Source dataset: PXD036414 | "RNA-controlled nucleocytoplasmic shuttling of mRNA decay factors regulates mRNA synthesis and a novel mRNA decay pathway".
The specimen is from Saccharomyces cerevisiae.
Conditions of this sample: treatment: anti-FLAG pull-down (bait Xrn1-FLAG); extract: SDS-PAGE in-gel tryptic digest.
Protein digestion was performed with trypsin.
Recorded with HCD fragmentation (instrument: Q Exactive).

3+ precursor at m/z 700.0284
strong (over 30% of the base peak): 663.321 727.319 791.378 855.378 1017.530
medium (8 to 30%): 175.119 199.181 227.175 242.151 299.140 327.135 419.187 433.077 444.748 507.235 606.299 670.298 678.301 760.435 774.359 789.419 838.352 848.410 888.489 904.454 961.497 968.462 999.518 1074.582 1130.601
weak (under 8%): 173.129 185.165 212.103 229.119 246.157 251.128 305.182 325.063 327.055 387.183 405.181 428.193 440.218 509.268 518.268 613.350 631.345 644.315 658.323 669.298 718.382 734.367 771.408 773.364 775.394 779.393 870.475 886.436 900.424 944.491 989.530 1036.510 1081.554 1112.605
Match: LISM(ox)GLSAVEIIQGYNM(ox)AR
Confidence: confident
Calculated monoisotopic mass: 2097.0598 Da
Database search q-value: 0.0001
Source protein: T-complex protein 1 subunit theta (CCT8, P47079)
Species: Saccharomyces cerevisiae
Peak assignments:
727.319	y6
855.378	y7
1017.530	b10
791.378	y7-CH4SO
663.321	y6-CH4SO
968.462	y8
670.298	y5
199.181	a2
789.419	b8
888.489	b9
507.235	y4
838.352	y7-NH3
242.151	int IQ
999.518	b10-H2O
227.175	b2
606.299	y5-CH4SO
175.119	y1
631.345	b6
428.193	y7^2
518.268	b5
771.408	b8-H2O
246.157	y2
718.382	b7
1081.554	y9
870.475	b9-H2O
1112.605	b11-H2O
405.181	int ISM(ox)G
734.367	y13^2
989.530	a10
229.119	int VE